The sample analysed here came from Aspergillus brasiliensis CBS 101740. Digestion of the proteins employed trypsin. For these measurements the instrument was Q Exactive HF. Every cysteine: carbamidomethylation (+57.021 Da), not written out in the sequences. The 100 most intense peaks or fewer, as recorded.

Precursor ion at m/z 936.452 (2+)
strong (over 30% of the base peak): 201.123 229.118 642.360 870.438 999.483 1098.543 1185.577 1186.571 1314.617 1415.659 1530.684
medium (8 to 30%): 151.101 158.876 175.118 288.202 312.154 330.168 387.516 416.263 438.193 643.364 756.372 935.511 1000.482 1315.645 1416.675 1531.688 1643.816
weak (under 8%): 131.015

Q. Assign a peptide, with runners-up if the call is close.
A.
* EVLDTESVENNPEQLR (prob. 99%)

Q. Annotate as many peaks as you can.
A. 175.118 y(1)+; 201.123 a(2)+; 229.118 b(2)+; 288.202 y(2)+; 416.263 y(3)+; 642.360 y(5)+; 643.364 y(5)+ M+1; 870.438 y(7)+; 999.483 y(8)+; 1000.482 y(8)+ M+1; 1098.543 y(9)+; 1185.577 y(10)+; 1186.571 y(10)+ M+1; 1314.617 y(11)+; 1415.659 y(12)+; 1530.684 y(13)+; 1531.688 y(13)+ M+1; 1643.816 y(14)+

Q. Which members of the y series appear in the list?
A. y1, y2, y3, y5, y7, y8, y9, y10, y11, y12, y13 and y14.

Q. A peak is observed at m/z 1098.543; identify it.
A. At m/z 1098.543: y(9)+, corresponding to the last 9 residues (VENNPEQLR), charge 1+.

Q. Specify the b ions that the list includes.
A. b2.

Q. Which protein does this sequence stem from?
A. PCI domain-containing protein (ASPBRDRAFT_114670, A0A1L9V2S8), residues 273 to 288.